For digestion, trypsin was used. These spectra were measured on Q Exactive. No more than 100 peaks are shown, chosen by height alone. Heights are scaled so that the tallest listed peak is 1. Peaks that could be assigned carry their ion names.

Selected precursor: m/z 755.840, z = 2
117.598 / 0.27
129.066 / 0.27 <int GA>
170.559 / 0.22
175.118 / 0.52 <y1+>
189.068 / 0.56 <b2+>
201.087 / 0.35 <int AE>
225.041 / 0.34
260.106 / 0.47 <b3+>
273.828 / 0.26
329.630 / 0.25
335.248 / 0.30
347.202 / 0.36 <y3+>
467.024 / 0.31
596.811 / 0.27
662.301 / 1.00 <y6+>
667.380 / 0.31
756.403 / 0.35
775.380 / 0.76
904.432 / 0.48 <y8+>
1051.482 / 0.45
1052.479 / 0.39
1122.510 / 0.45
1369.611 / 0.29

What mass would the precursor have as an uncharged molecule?
Applying (m/z − 1.00728) × 2 yields 1509.665 Da.

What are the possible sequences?
MGAEAFEIGEETAR (prob. 99%)

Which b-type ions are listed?
b2 and b3.

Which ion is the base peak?
The ion y6+ accounts for m/z 662.301: the last 6 residues (GEETAR), charge 1+.

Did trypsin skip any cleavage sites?
No missed sites.